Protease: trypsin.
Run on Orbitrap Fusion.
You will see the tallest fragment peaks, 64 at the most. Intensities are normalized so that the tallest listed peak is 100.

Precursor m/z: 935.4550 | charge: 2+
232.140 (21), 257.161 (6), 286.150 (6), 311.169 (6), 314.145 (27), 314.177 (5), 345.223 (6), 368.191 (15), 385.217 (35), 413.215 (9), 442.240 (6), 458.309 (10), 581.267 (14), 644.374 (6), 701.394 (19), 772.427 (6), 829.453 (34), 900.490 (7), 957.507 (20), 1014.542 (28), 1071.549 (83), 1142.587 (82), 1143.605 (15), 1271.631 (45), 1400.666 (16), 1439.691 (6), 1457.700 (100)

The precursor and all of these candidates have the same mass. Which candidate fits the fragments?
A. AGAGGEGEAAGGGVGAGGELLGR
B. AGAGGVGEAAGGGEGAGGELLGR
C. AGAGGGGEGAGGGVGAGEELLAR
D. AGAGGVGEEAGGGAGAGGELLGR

Pick D, AGAGGVGEEAGGGAGAGGELLGR.

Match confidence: 99%
Marked peaks:
232.140	y2
286.150	a5
314.145	b5
345.223	y3
385.217	a6
413.215	b6
458.309	y4
581.267	b8-H2O
644.374	y6
701.394	y7
772.427	y8
829.453	y9
900.490	y10
957.507	y11
1014.542	y12
1071.549	y13
1142.587	y14
1271.631	y15
1400.666	y16
1439.691	y17-H2O
1457.700	y17